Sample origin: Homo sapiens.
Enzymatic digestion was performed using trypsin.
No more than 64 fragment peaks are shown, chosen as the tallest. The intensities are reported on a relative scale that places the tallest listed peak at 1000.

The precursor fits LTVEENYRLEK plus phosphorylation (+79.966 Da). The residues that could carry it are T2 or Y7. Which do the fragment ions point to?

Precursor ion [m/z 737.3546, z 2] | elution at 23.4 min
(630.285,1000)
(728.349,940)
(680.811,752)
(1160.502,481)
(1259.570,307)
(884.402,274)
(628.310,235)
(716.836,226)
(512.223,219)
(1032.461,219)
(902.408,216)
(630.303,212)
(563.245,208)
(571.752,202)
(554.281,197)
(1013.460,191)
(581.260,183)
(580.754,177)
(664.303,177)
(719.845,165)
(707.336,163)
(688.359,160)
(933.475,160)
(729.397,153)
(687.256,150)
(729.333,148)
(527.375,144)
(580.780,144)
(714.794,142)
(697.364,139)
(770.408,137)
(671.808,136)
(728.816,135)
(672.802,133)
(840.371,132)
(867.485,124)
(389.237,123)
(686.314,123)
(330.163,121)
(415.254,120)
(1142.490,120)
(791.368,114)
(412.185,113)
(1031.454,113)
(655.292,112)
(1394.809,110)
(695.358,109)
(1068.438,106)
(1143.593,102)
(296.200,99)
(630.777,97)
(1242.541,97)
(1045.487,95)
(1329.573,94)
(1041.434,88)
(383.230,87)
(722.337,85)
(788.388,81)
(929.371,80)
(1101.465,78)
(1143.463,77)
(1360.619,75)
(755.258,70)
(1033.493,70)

The modified site is Y7, giving LTVEENY[Phospho]RLEK. The fragment evidence, y9++ at 630.285, y8+ at 1160.502 and y9+ at 1259.570, agrees with Y7 but not with T2.

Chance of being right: 0.99
Assignments: b3-H2O+ = 296.200, y3+ = 389.237, b5-H2O+ = 554.281, y8-H2O++ = 571.752, y8++ = 580.754, y8++ isotope = 581.260, y9++ = 630.285, b10-H2O++ = 655.292, b10++ = 664.303, y10-H2O++ = 671.808, y10++ = 680.811, prec-H3PO4++ = 688.359, prec-H2O++ = 728.349, y6-H2O+ = 884.402, y6+ = 902.408, b7+ = 929.371, y7-H2O+ = 1013.460, y7+ = 1031.454, b8-NH3+ = 1068.438, y8-H2O+ = 1142.490, y8-NH3+ = 1143.463, y8+ = 1160.502, y9-NH3+ = 1242.541, y9+ = 1259.570, y10+ = 1360.619